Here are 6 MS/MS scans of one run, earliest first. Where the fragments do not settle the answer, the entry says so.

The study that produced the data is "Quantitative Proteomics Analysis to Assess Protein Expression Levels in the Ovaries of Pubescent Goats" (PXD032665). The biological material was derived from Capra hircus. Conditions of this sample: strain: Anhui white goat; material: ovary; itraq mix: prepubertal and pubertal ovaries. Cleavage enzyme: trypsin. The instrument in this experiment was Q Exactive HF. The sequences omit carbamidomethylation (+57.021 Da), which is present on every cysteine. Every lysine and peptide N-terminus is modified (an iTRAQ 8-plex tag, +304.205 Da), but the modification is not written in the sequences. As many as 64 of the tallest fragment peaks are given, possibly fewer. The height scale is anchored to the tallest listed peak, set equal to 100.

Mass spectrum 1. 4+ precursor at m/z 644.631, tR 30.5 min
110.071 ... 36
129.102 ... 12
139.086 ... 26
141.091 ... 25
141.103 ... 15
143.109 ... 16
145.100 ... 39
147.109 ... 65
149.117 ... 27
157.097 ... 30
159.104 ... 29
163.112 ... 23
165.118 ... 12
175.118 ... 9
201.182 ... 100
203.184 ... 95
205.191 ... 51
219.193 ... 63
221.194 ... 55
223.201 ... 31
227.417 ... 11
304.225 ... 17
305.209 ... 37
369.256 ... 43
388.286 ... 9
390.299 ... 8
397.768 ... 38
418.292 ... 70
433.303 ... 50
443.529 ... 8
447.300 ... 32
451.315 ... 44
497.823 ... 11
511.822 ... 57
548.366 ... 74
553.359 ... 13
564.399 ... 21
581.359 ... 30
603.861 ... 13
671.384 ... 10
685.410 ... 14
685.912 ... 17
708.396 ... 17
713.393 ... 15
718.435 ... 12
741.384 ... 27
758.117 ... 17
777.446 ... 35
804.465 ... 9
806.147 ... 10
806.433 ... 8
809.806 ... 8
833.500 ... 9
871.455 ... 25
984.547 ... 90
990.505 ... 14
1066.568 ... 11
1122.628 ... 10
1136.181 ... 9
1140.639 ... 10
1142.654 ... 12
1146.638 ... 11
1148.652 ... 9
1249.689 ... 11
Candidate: KGVEPSPSPVRPGDIK - 0.85
Molecular formula: C94[13C]21H195N30[15N]3O32; Precursor neutral mass: 2574.495 Da
Labelled peaks:
  305.209 intact tag
  369.256 b1²⁺
  397.768 b2²⁺
  433.303 y1-H2O
  447.300 b3²⁺
  451.315 y1
  511.822 b4²⁺
  564.399 y2
  603.861 b6²⁺
  671.384 b14³⁺
  685.410 y10²⁺
  685.912 y10²⁺ iso1
  718.435 y4-H2O
  777.446 y12²⁺
  833.500 y5

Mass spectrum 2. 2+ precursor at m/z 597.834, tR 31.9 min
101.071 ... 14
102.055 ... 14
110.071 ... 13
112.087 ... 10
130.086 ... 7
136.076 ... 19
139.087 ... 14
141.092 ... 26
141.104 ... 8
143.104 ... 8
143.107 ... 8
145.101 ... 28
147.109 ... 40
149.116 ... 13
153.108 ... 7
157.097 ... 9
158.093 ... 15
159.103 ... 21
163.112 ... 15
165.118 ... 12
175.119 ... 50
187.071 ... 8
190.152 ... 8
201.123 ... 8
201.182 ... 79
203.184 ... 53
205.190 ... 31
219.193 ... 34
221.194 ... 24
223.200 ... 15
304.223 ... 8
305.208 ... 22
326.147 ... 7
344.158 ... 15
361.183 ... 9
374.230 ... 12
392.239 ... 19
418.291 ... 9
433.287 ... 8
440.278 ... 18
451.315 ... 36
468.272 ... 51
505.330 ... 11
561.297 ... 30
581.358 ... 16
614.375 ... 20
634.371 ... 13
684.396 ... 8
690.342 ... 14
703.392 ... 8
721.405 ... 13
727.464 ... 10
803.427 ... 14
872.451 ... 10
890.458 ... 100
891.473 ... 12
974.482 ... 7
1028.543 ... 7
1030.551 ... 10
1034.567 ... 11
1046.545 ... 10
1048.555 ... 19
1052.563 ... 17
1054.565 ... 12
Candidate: SLESLGER - 0.85
Molecular formula: C43[13C]7H87N14[15N]O18; Precursor neutral mass: 1193.653 Da
Labelled peaks:
  102.055 imm(E)
  112.087 imm(R-NH3)
  158.093 y1-NH3
  175.119 y1
  344.158 y3-NH3
  361.183 y3
  392.239 b1
  505.330 b2
  561.297 y5
  634.371 b3
  690.342 y6
  703.392 b4-H2O
  721.405 b4
  803.427 y7

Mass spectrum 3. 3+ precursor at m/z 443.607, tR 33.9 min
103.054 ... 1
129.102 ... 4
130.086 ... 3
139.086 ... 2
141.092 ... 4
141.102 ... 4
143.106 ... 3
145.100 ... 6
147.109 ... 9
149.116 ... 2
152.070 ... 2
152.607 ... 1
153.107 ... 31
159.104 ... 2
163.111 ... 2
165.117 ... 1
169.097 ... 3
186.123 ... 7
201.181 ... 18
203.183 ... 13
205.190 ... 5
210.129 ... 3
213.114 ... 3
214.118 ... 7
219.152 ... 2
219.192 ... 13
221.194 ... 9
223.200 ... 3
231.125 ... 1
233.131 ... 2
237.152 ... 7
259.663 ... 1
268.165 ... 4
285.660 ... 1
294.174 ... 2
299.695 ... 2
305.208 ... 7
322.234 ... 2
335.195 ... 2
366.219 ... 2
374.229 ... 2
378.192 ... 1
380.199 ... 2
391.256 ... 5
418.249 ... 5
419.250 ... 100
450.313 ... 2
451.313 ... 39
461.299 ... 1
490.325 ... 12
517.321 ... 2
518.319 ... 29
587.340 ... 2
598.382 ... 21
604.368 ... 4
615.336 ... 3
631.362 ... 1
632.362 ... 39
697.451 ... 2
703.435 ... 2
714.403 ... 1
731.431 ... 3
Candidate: none found
Precursor neutral mass: 1327.799 Da

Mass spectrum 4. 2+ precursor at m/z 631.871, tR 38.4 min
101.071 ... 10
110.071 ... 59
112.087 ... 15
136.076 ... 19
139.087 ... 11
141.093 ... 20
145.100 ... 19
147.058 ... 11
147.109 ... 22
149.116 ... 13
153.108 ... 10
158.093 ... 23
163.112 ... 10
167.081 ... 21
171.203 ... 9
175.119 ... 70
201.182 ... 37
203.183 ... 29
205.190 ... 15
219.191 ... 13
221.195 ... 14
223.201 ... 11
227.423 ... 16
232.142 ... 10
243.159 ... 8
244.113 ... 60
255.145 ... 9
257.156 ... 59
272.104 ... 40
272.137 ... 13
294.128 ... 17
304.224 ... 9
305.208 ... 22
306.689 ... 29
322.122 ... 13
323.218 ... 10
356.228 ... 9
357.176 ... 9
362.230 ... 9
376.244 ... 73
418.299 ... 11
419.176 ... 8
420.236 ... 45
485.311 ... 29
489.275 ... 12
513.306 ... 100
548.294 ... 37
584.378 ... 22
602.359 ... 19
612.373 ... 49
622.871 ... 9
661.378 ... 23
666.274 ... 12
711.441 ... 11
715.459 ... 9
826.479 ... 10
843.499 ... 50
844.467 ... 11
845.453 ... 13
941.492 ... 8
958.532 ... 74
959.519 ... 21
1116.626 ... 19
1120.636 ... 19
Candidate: not identified
Precursor neutral mass: 1261.727 Da

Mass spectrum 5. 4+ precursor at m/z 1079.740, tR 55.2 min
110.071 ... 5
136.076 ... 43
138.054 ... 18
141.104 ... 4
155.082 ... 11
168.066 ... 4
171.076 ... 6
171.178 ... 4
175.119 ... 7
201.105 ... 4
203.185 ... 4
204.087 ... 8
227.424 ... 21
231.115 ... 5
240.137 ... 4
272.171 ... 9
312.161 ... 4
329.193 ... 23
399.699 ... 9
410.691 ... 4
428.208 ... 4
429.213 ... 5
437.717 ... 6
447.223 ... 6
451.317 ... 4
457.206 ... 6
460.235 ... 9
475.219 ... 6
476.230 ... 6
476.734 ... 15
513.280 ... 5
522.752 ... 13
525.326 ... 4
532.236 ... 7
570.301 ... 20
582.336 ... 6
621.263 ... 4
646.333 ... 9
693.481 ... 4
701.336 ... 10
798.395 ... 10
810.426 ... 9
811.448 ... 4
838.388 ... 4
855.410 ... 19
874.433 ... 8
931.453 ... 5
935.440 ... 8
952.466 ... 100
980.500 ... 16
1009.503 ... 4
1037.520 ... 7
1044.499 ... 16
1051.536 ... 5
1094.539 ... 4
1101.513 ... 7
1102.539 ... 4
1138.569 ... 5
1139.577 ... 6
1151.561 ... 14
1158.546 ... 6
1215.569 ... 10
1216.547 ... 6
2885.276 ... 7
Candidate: no confident match
Precursor neutral mass: 4314.931 Da

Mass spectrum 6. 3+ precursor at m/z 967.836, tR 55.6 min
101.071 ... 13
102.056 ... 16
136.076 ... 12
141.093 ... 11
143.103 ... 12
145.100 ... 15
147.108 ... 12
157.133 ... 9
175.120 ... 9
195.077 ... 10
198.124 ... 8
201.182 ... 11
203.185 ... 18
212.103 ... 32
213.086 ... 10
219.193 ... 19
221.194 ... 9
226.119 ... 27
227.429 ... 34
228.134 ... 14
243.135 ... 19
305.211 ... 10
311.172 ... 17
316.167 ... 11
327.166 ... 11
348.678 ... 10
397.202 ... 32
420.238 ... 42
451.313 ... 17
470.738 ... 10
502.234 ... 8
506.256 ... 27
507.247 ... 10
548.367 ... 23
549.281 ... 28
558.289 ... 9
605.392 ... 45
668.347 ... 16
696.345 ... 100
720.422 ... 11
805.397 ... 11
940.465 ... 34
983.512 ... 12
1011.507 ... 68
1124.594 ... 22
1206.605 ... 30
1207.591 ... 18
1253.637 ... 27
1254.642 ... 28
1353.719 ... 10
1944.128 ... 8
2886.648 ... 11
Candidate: unidentified
Precursor neutral mass: 2900.486 Da